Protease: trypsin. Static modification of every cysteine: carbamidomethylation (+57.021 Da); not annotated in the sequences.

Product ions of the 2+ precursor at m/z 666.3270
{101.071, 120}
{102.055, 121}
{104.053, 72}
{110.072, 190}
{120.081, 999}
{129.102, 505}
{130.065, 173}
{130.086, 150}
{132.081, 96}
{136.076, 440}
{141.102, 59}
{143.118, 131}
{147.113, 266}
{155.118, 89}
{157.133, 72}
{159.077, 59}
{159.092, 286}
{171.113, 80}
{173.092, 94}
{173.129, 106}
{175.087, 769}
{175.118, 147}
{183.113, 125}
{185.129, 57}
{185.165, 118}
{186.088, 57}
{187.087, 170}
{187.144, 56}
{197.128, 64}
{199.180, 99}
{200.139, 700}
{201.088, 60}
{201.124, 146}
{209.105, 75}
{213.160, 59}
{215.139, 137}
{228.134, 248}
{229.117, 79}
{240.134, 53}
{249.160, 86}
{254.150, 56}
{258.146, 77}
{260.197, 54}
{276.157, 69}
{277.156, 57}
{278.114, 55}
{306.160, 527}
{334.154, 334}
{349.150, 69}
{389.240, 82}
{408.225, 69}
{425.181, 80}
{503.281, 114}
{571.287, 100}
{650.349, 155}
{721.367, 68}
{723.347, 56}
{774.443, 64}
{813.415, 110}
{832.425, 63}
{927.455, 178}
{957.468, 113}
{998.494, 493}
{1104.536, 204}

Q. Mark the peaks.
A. 147.113 y1, 276.157 y2, 389.240 y3, 503.281 y4, 650.349 y5, 813.415 y6, 927.455 y7, 998.494 y8, 334.154 b2, 129.102 y1-H2O, 130.086 y1-NH3, 258.146 y2-H2O, 306.160 a2, 186.088 internal AN, 200.139 internal NI-CO, 228.134 internal NI, 278.114 internal NY, 349.150 internal ANY, 425.181 internal NYF, 102.055 immonium E, 120.081 immonium F, 136.076 immonium Y, 159.092 immonium W

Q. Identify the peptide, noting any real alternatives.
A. FWANYFNIEK (99%)

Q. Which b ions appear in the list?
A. b2.

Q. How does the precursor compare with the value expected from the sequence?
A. The calculated m/z comes out at 666.3246, for an error of +3.6 ppm.